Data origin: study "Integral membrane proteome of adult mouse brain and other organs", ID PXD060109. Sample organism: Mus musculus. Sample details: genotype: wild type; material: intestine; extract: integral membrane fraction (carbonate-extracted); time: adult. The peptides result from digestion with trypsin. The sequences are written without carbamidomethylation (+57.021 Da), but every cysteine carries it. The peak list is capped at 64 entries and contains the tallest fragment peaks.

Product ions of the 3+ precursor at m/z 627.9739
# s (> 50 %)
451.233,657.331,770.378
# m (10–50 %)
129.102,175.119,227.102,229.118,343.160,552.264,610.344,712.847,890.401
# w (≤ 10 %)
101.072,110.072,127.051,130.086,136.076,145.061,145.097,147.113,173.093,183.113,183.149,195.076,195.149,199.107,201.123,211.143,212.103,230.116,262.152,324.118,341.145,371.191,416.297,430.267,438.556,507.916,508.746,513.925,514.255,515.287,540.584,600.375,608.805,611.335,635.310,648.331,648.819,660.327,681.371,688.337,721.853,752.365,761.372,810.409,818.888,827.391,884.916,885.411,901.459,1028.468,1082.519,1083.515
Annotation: imm(Q) at 101.072 | y1 at 175.119 | internal-PI-CO at 183.149 | internal-PE-CO at 199.107 | a2 at 201.123 | internal-PI at 211.143 | internal-NP at 212.103 | internal-PE at 227.102 | b2 at 229.118 | y2 at 262.152 | internal-NPE at 341.145 | b3 at 343.160 | y8^2 at 451.233 | y9^2 at 508.746 | y14^3 at 513.925 | y14^3 M+1 at 514.255 | y10^2 at 552.264 | y11^2 at 608.805 | y12-H2O^2 at 648.331 | y12-NH3^2 at 648.819 | y12^2 at 657.331 | y6 at 688.337 | y13-H2O^2 at 712.847 | y13^2 at 721.853 | y14^2 at 770.378 | y15-NH3^2 at 818.888 | y16^2 at 884.916 | y16^2 M+1 at 885.411 | y8 at 901.459
Call: LDNPEPISN[+0.9840]GRPQSNSR, 0.99
Elemental formula: C76H124N26O30; Share of listed intensity explained: 67%; Bond coverage: 12 of 16; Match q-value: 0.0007; Source protein: Presenilin-1 (Psen1, P49769); Observed mass: 1880.900 Da